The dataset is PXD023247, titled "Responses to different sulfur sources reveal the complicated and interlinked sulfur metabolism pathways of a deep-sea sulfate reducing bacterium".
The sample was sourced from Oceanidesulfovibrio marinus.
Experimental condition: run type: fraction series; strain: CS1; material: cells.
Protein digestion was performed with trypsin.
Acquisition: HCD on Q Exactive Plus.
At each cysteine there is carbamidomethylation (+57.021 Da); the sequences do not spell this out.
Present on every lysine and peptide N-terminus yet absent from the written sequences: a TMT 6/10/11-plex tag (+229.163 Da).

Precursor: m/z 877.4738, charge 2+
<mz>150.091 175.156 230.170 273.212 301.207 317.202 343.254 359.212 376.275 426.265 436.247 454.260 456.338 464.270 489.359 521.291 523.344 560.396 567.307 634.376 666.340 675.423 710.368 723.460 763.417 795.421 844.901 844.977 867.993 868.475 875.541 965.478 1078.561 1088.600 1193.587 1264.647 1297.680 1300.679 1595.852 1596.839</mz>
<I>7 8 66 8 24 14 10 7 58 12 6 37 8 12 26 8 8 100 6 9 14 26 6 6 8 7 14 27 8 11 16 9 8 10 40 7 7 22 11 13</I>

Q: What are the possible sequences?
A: SHPDYMASLFK (prob. 99%)

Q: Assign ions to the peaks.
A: y1 at 376.28, y2 at 523.34, y4 at 723.46, y7 at 1088.60, y9 at 1300.68, b1 at 317.20, b2 at 454.26, b4 at 666.34, y10-H2O++ at 710.37, b2-H2O at 436.25, a2 at 426.27, tag ion at 230.17

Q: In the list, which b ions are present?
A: b1, b2 and b4.

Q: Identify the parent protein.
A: Transcription termination/antitermination protein NusA (nusA, A0A6P1ZGN3), residues 199 to 209.